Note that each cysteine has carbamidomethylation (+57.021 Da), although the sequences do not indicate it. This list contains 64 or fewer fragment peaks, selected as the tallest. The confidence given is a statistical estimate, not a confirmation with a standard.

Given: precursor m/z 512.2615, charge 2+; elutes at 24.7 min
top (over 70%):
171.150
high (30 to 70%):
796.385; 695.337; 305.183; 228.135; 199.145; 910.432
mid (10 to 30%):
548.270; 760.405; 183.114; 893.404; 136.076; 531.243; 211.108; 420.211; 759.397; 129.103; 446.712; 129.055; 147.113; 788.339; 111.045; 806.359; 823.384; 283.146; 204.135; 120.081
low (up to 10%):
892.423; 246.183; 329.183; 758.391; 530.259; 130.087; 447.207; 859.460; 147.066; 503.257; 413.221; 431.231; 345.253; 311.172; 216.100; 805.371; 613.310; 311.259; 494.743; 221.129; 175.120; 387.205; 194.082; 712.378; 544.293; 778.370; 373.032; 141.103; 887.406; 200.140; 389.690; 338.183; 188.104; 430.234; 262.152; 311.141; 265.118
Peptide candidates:
1. LNTFQDTGK	very high
Modifications: none
Elemental formula: C44H70N12O16
Monoisotopic mass: 1022.5033 Da
Bonds covered: 8 of 8
Source protein: Mediator of RNA polymerase II transcription subunit 12-like protein (MED12L, Q86YW9)
Taxon: Homo sapiens
Precursor neutral mass: 1022.508 Da
Labelled peaks: {"147.113": "y1", "204.135": "y2", "305.183": "y3", "420.211": "y4", "548.270": "y5", "695.337": "y6", "796.385": "y7", "910.432": "y8", "228.135": "b2", "329.183": "b3", "129.103": "y1-H2O", "130.087": "y1-NH3", "530.259": "y5-H2O", "531.243": "y5-NH3", "778.370": "y7-H2O", "389.690": "y7-H2O++", "892.423": "y8-H2O", "893.404": "y8-NH3", "446.712": "y8-H2O++", "447.207": "y8-NH3++", "211.108": "b2-NH3", "311.172": "b3-H2O", "200.140": "a2", "503.257": "prec-H2O++", "188.104": "internal-NT-CO", "216.100": "internal-NT", "120.081": "imm F"}

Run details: The sample under study is from Homo sapiens. The protease used was trypsin. Spectra were acquired by HCD fragmentation.